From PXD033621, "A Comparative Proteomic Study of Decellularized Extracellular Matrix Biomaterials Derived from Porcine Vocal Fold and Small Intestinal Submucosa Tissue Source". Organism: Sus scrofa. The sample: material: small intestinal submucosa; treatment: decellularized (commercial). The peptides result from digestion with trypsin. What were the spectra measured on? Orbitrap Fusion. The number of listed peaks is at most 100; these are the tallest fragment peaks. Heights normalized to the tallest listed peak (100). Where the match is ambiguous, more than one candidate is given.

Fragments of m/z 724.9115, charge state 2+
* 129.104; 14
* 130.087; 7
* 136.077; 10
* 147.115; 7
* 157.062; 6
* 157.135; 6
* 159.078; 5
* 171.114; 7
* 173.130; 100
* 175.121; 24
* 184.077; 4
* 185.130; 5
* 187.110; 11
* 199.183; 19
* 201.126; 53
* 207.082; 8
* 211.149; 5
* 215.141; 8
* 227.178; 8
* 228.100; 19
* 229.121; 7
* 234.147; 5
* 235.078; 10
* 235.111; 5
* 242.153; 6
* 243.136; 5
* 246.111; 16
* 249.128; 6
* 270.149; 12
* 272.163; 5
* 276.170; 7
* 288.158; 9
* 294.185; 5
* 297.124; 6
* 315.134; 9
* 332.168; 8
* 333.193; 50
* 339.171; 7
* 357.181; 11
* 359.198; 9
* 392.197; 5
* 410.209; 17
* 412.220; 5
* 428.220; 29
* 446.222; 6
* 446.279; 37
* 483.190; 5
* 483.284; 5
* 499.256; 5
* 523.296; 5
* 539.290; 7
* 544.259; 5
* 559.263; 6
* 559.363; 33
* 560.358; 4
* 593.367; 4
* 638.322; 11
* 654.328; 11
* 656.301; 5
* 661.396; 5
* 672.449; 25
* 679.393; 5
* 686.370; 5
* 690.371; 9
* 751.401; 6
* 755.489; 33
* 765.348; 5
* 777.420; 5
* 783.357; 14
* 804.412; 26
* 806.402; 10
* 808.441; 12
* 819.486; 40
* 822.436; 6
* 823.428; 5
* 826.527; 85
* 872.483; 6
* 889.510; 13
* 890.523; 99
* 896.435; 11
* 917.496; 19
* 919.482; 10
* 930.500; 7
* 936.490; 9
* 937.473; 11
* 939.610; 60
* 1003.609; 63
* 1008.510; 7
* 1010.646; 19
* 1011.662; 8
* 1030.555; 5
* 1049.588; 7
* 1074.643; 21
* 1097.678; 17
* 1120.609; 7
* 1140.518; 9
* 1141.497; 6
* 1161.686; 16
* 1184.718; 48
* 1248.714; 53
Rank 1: SISSALAM[Oxidation]ILLGTR
Conf.: confident
Modified residues: oxidation on M8 | Chemical formula: C62H113N17O20S | Precursor error: +1.1 ppm | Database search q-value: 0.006 | Specificity: one end was not made by the enzyme
Ion assignments:
m/z 175.121: y1
m/z 276.170: y2
m/z 333.193: y3
m/z 446.279: y4
m/z 559.363: y5
m/z 672.449: y6
m/z 819.486: y7
m/z 890.523: y8
m/z 1003.609: y9
m/z 1074.643: y10
m/z 1161.686: y11
m/z 1248.714: y12
m/z 201.126: b2
m/z 288.158: b3
m/z 755.489: y7-CH4SO
m/z 826.527: y8-CH4SO
m/z 939.610: y9-CH4SO
m/z 1010.646: y10-CH4SO
m/z 1097.678: y11-CH4SO
m/z 1184.718: y12-CH4SO
m/z 270.149: b3-H2O
m/z 357.181: b4-H2O
m/z 428.220: b5-H2O
m/z 173.130: a2
m/z 157.135: int AL-CO
m/z 159.078: int SA
m/z 171.114: int LG
m/z 185.130: int AL
m/z 199.183: int IL-CO
m/z 227.178: int IL
m/z 228.100: int SSA-H2O
m/z 246.111: int SSA
m/z 272.163: int SAL
m/z 332.168: int LAM[Oxidation]
m/z 359.198: int ISSA